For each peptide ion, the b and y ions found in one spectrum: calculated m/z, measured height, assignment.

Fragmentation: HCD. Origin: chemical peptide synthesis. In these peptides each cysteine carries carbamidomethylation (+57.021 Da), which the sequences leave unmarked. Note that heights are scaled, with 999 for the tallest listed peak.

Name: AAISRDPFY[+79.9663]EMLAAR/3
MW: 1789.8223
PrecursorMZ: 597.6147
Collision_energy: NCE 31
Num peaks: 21
143.081 150 b2
175.119 170 y1
246.156 120 y2
256.166 40 b3
317.193 300 y3
430.277 420 y4
551.242 50 b9++
561.318 310 y5
589.259 140 y9++
614.326 120 b6
615.763 40 b10++
690.360 330 y6
724.823 50 y11++
768.339 899 y12++
824.881 999 y13++
858.447 210 b8
860.400 160 y14++
933.390 180 y7
1101.476 40 b9
1177.511 180 y9
1230.519 130 b10

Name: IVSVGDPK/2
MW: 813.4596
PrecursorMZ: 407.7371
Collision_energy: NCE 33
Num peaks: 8
147.113 100 y1
213.160 110 b2
244.166 999 y2
300.192 20 b3
416.214 60 y4
515.282 30 y5
602.314 330 y6
701.383 80 y7

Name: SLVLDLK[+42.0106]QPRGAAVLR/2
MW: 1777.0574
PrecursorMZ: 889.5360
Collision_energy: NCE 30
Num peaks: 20
175.119 230 y1
201.123 130 b2
300.192 130 b3
420.264 20 y8++
484.293 10 y9++
528.303 50 b5
569.346 40 y10++
586.367 50 y6
625.888 999 y11++
641.387 30 b6
683.402 60 y12++
739.944 20 y13++
789.478 10 y14++
811.492 30 b7
839.521 40 y8
939.551 20 b8
1192.705 30 b10
1391.801 20 b13
1490.869 20 b14
1603.953 90 b15